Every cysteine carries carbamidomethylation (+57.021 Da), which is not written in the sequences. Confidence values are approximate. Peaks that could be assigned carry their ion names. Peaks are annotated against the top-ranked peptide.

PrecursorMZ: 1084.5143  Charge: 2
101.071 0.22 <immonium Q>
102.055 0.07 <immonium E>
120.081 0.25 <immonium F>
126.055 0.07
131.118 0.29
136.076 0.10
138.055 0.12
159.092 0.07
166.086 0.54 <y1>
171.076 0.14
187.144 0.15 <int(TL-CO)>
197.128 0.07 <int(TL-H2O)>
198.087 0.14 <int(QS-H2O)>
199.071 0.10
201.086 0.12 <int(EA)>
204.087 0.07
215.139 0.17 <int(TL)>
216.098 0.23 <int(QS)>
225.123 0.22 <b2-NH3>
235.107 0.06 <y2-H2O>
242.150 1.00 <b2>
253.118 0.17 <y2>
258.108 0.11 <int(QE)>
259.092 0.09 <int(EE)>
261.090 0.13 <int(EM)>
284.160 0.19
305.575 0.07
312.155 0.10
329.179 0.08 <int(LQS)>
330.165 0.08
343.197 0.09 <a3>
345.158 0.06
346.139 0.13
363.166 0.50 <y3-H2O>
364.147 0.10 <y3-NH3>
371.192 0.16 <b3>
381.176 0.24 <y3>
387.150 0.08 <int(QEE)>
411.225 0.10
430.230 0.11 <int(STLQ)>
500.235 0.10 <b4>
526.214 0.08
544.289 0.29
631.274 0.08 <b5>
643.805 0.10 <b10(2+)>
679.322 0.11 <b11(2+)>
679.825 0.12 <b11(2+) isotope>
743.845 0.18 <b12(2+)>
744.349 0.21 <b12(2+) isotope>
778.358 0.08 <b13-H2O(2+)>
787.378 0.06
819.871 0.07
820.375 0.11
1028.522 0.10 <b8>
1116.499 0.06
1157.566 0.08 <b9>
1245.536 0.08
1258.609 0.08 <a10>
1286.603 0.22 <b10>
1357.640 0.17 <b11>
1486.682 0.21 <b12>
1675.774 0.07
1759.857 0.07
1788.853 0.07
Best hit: LQEEMLQREEAESTLQSF
Chance of being right: 0.99
Modified residues: none | Molecular formula: C91H146N24O35S | Precursor mass error: +1.7 ppm | Explained intensity: 72% | Cleavages seen: 12 of 17 | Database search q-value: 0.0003 | Source protein: Vimentin (Vim, P20152) | Position in protein: 189-206 | Precursor neutral mass: 2167.014 Da | Termini: one end was not made by the enzyme

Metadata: This sample is of Mus musculus origin. Experimental condition: treatment: pulsed SILAC heavy lysine diet. Proteins were subjected to digestion with trypsin. Precursors were fragmented using HCD.